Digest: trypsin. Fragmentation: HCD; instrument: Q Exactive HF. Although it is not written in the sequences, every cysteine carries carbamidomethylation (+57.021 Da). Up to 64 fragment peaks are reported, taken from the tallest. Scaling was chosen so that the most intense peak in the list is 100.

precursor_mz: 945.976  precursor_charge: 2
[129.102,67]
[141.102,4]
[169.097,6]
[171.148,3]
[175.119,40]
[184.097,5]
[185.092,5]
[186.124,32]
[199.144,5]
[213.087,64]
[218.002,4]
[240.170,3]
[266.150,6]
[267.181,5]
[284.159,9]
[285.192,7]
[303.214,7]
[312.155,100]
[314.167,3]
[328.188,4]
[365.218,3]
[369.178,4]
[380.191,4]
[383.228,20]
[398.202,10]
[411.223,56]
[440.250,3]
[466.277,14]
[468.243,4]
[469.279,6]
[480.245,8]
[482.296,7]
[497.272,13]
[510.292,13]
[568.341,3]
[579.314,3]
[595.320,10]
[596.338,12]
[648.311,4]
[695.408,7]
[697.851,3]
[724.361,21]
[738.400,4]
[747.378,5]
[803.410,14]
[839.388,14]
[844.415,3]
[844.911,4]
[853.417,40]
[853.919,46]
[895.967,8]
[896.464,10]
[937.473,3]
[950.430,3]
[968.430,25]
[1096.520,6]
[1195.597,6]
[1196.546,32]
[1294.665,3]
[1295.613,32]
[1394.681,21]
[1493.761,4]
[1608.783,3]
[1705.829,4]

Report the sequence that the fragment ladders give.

With m/z 945.976 and charge 2+, the precursor has a neutral mass of 1889.937 Da.

Starting from water plus a proton (19.018), the y series reads from the C-terminus:
y1 175.119: +156.101 = R
y2 303.214: +128.095 = K
y3 466.277: +163.063 = Y
y4 595.320: +129.043 = E
y5 724.361: +129.041 = E
y6 839.388: +115.027 = D
y7 968.430: +129.042 = E
y(n) 1196.546: +228.116 = a gap that fits D + L/I, or E + V (order open)
y(n) 1295.613: +99.067 = V
y(n) 1394.681: +99.068 = V
y(n) 1493.761: +99.080 = V
y(n) 1608.783: +115.022 = D
y(n) 1705.829: +97.046 = P
Mass difference, last y ion to MH+: 185.12 = a gap that fits G + K (order open)

Here is the b series, read from the N-terminus and starting from a proton (1.007):
b2 186.124: +185.117 = a gap that fits G + K (order open)
b4 398.202: +212.078 = a gap that fits D + P (order open)
b5 497.272: +99.070 = V
b6 596.338: +99.066 = V
b7 695.408: +99.070 = V

These steps get as far as [gap 185.117]PDVVV[gap 228.116]EDEEYKR, leaving the gaps open.

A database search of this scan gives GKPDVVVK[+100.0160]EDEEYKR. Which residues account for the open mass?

Gap 185.117 -> GK (185.116)
Gap 228.116 -> K[+100.0160] (228.111)
Peptide mass: 1889.937 Da (calculated).

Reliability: near certain, 99%
Annotation: 169.097: b2-NH3 | 171.148: int. VV-CO | 175.119: y1 | 185.092: int. PD-CO | 186.124: b2 | 199.144: int. VV | 213.087: int. PD | 266.150: b3-NH3 | 303.214: y2 | 312.155: int. PDV | 328.188: int. VK[+100.0160] | 380.191: b4-H2O | 398.202: b4 | 411.223: int. PDVV | 440.250: int. KPDV | 466.277: y3 | 469.279: a5 | 480.245: b5-NH3 | 497.272: b5 | 510.292: int. PDVVV | 579.314: b6-NH3 | 595.320: y4 | 596.338: b6 | 648.311: y9(2+) | 695.408: b7 | 724.361: y5 | 738.400: int. PDVVVK[+100.0160] | 747.378: y11(2+) | 839.388: y6 | 844.415: y13-H2O(2+) | 844.911: y13-NH3(2+) | 853.417: y13(2+) | 853.919: y13(2+)+i | 950.430: y7-H2O | 968.430: y7 | 1196.546: y8 | 1295.613: y9 | 1394.681: y10 | 1493.761: y11 | 1608.783: y12 | 1705.829: y13